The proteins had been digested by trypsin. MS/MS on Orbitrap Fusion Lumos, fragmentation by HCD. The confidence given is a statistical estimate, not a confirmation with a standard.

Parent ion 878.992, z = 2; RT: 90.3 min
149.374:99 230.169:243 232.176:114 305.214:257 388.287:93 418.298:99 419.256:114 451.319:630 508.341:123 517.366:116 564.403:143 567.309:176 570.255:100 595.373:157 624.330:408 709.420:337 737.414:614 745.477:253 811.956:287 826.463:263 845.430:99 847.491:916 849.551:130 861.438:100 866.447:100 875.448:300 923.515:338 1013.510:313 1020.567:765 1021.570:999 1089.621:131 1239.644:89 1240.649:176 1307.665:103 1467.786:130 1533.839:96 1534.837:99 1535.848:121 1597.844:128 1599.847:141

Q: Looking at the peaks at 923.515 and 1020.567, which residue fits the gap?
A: gap=97.052; residue=proline (P); residue mass=97.053

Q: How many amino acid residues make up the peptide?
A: Length: 10 residues.

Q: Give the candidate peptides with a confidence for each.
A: (tmtpro)-FDGIPPPYDK(tmtpro)
Confidence: 0.99

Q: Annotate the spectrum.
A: cleaved tag (305.214), y1 (451.319), b2 (567.309), int PPPYD (570.255), b3 (624.330), a4 (709.420), b4 (737.414), y4 (826.463), y5 (923.515), y6 (1020.567)

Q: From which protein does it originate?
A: Large ribosomal subunit protein uL13 (RPL13A, P40429), residues 105 to 114; number of other genes with the same peptide: 1.

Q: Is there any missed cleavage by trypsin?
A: Missed cleavages: none.